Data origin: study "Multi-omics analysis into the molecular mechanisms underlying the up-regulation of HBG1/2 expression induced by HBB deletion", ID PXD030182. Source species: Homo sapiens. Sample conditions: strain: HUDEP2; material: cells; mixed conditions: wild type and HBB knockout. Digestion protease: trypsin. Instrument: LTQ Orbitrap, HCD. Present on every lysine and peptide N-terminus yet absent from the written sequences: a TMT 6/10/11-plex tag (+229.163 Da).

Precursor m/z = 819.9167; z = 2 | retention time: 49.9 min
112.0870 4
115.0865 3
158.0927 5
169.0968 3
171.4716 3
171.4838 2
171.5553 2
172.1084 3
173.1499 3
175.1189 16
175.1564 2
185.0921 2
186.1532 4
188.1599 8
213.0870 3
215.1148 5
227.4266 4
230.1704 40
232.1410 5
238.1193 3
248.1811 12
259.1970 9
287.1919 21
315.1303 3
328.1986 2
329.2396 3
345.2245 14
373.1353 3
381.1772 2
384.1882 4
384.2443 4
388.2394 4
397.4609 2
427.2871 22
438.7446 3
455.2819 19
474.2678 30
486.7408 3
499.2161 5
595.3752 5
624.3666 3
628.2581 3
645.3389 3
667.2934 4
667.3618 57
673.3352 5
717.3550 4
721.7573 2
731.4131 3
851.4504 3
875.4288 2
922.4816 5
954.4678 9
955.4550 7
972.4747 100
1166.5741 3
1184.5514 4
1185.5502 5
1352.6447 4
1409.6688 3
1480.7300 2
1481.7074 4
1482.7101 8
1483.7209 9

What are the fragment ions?
112.0870 immonium R-NH3; 158.0927 y1-NH3+; 169.0968 internal PA; 175.1189 y1+; 185.0921 internal PS; 213.0870 internal PD; 215.1148 y2-NH3+; 230.1704 whole tag; 232.1410 y2+; 259.1970 a1+; 287.1919 b1+; 315.1303 internal AQD; 328.1986 y3-NH3+; 345.2245 y3+; 373.1353 internal QDE; 381.1772 internal PAPD; 384.1882 internal PSAQ; 384.2443 b2+; 427.2871 a3+; 455.2819 b3+; 474.2678 y4+; 486.7408 y9++; 499.2161 internal PSAQD; 628.2581 internal PSAQDE; 667.3618 b5+; 717.3550 y6+; 851.4504 b7+; 875.4288 y8+; 922.4816 b8+; 954.4678 y9-H2O+; 955.4550 y9-NH3+; 972.4747 y9+; 1184.5514 y11+; 1185.5502 y11+ iso1; 1352.6447 y13+

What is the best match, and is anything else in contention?
* GPAPDPSAQDELGR [confident]

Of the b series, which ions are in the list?
b1, b2, b3, b5, b7 and b8.

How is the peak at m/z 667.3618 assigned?
That's b5+ at m/z 667.3618, in other words the first 5 residues (GPAPD), charge 1+.

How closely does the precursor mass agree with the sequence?
Error in ppm: -1.4 (calculated m/z 819.9179).

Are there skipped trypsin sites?
No.